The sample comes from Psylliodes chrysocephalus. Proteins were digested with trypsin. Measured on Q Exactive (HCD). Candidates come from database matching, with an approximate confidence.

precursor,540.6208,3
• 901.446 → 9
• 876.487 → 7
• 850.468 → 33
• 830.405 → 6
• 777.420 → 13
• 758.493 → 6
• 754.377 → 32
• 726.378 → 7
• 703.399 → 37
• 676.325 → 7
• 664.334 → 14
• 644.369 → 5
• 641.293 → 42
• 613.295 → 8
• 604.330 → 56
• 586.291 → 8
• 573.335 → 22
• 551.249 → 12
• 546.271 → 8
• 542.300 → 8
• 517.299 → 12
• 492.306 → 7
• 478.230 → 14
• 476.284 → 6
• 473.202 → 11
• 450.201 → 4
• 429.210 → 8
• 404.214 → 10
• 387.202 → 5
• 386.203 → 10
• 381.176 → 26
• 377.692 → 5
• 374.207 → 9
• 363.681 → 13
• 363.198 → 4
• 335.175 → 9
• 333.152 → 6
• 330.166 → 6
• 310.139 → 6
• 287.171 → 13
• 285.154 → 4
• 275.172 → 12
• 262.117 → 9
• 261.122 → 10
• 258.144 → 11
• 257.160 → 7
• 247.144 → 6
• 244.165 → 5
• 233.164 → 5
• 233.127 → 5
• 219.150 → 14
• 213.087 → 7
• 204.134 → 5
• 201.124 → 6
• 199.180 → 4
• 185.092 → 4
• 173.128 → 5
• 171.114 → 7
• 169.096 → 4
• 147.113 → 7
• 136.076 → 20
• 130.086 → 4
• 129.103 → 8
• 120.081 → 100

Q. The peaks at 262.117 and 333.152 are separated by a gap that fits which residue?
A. Observed difference: 71.035. Matching residue: alanine (A). Residue mass: 71.037.

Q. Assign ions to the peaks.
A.
147.11 y1
204.13 y2
335.18 y3
450.20 y4
551.25 y5
664.33 y6
777.42 y7
876.49 y8
262.12 b2
333.15 b3
546.27 b5
129.10 y1-H2O
130.09 y1-NH3
285.15 NAV internal
330.17 LTD internal
120.08 immonium F

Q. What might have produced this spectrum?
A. FNAVNPTVILTDMGK - 0.99

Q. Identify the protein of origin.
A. Ketoreductase domain-containing protein (PSYICH_LOCUS8297, A0A9P0CQE6), residues 174 to 188.

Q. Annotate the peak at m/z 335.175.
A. m/z 335.175 represents y3, namely the last 3 residues (MGK), charge 1+.